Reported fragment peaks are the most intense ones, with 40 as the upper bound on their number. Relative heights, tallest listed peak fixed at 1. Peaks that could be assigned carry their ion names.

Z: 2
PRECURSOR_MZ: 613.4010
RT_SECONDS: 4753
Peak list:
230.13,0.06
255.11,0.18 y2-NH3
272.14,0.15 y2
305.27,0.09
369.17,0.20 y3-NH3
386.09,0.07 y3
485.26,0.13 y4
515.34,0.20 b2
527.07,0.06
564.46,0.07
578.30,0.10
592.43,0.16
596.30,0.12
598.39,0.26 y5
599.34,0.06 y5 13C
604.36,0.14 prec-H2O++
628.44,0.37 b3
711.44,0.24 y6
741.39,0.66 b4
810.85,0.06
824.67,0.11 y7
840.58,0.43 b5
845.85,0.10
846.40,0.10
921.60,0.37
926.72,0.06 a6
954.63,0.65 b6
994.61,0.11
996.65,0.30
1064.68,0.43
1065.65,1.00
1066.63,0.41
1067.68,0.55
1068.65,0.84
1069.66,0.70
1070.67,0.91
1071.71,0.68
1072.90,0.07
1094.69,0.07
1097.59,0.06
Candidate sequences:
- [TMTpro]-PLLLVNPR [firm]
Mods: a TMTpro tag on the N-terminus | Intensity explained: 35% | Bonds covered: 6 of 7 | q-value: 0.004 | Source protein: Shikimate kinase (aroK, A0A291Q472) | Precursor neutral mass: 1224.787 Da | Order not shown by the fragments: P7-R8

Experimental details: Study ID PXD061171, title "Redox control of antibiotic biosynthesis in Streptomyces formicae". The analysed material came from Streptomyces formicae. The sample: material: whole-cell biomass; medium: SFM agar; time: 5 days growth. The protease used was trypsin. Mass spectrometer Orbitrap Eclipse, fragmentation CID. Fragments were measured at unit resolution, so match them within 0.5 m/z.